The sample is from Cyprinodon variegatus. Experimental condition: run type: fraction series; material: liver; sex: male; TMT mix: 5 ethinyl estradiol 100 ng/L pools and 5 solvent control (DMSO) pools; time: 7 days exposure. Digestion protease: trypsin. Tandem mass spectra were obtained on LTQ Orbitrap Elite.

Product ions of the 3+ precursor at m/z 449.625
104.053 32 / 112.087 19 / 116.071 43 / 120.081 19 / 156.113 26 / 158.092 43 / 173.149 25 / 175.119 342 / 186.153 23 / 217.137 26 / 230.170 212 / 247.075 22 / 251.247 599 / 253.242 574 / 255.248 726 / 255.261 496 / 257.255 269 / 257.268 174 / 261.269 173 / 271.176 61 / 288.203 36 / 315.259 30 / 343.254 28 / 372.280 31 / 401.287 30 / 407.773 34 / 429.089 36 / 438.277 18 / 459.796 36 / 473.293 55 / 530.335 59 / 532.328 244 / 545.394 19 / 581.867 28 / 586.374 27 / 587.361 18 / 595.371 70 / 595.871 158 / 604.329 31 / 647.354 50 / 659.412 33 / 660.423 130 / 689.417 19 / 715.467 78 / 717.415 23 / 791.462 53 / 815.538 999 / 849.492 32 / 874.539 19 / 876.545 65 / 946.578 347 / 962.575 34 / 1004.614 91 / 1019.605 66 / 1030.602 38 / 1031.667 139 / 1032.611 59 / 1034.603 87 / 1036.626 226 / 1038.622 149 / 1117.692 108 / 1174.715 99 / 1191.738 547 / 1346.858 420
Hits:
  (tmt)-IK(tmt)DMIIR - 0.99
PTMs: a TMT 6/10/11-plex tag on the N-terminus and a TMT 6/10/11-plex tag on K2; Calculated mass: 1345.8521 Da; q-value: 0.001; Measured neutral mass: 1345.853 Da
What each peak is: 175.119 (y1); 288.203 (y2); 401.287 (y3); 532.328 (y4); 647.354 (y5); 1004.614 (y6); 343.254 (b1); 815.538 (b3); 946.578 (b4); 530.335 (b5++); 158.092 (y1-NH3); 271.176 (y2-NH3); 315.259 (a1); 1346.858 (precursor); 604.329 (internal K(tmt)DM); 717.415 (internal K(tmt)DMI); 104.053 (imm M); 112.087 (imm R-NH3); 230.170 (tag ion)